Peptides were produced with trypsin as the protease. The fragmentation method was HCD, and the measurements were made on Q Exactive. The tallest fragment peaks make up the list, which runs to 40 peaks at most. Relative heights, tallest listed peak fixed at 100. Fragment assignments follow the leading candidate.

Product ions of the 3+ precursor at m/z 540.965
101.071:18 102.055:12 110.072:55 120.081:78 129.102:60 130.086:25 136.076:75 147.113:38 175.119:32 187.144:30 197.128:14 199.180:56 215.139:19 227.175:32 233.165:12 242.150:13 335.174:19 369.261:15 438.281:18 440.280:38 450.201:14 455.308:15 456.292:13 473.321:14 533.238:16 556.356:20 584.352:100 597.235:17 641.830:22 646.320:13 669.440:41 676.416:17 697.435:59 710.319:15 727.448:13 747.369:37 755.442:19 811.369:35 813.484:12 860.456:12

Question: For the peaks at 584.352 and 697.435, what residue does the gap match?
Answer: The gap amounts to 113.083; the matching residue is leucine or isoleucine (L/I) at residue mass 113.084.

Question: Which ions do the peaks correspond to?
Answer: imm(Q) at 101.071, y1-H2O at 129.102, y1-NH3 at 130.086, y1 at 147.113, y3 at 335.174, b3 at 369.261, b4-H2O at 438.281, y4 at 450.201, b4 at 456.292, y5-CH4SO at 533.238, a5 at 556.356, b5 at 584.352, y5 at 597.235, y6-CH4SO at 646.320, a6 at 669.440, b6 at 697.435, y6 at 710.319, y7-CH4SO at 747.369, y7 at 811.369, y8-CH4SO at 860.456

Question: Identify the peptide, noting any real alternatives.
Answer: {"RIVSQLLTLM(ox)DGMK": "high"}